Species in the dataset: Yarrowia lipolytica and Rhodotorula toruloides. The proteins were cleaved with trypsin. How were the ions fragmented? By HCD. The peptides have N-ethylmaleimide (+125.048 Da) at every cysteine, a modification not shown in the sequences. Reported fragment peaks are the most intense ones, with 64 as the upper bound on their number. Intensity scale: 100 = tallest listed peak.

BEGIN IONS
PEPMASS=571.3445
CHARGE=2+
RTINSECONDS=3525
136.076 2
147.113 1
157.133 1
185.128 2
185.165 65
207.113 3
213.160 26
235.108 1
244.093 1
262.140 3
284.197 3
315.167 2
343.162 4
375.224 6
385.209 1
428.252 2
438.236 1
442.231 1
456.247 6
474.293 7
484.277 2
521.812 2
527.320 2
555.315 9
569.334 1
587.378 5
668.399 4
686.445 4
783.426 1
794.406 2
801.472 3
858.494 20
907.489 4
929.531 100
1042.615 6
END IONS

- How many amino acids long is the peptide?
  11 residues in total.

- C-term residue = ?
  Lysine, written K.

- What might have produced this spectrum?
  VIAGDVIVIDK
Confidence: 0.99

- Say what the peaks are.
  y9 at 929.531, a2 at 185.165, b2 at 213.160, y8 at 858.494, b6 at 555.315, y4 at 474.293, y10 at 1042.615, b5 at 456.247, y3 at 375.224, y5 at 587.378, b7 at 668.399, y6 at 686.445, int(AGDV) at 343.162, y7 at 801.472, y2 at 262.140, b3 at 284.197, a5 at 428.252, y10(2+) at 521.812, int(IA) at 185.128, a6 at 527.320, y1 at 147.113, int(GDVI) at 385.209, int(AGD) at 244.093, int(IA-CO) at 157.133, b5-H2O at 438.236